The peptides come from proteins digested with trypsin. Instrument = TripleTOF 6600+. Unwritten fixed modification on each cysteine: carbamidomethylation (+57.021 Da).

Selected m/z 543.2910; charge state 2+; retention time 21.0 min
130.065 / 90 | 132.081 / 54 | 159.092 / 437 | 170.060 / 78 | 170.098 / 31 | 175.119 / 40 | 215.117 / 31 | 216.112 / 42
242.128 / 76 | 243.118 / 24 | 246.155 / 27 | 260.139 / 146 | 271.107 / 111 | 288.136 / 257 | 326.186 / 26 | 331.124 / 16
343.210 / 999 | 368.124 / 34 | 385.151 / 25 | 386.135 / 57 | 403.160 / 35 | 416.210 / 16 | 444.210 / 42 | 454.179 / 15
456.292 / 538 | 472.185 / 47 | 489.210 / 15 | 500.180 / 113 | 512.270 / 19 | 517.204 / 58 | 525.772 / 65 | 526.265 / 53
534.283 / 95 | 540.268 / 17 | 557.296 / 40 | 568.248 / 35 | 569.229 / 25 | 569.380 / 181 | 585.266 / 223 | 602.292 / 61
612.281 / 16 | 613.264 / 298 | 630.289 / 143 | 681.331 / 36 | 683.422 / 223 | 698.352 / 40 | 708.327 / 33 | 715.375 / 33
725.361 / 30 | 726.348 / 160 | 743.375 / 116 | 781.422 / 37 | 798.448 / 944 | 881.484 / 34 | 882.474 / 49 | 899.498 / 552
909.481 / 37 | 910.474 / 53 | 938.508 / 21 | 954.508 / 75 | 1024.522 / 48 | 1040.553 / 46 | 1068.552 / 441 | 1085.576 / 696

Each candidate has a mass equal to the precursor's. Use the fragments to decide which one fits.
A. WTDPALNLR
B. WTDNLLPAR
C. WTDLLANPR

B, WTDNLLPAR. Looking at matched b and y ions, we get 6 for A, 13 for B and 6 for C.

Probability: 0.99
Ion assignments:
y1	175.12
y2	246.16
y3	343.21
y4	456.29
y5	569.38
y6	683.42
y7	798.45
y8	899.50
b2	288.14
b3	403.16
b4	517.20
b5	630.29
b6	743.38
y3-NH3	326.19
y7-NH3	781.42
y8-H2O	881.48
y8-NH3	882.47
b3-H2O	385.15
b4-NH3	500.18
b5-H2O	612.28
b5-NH3	613.26
b6-H2O	725.36
b6-NH3	726.35
a2	260.14
a4	489.21
a5	602.29
a6	715.38
parent-H2O(2+)	534.28
parent	1085.58
TDN internal	331.12
TDNL internal	444.21
Imm-W	159.09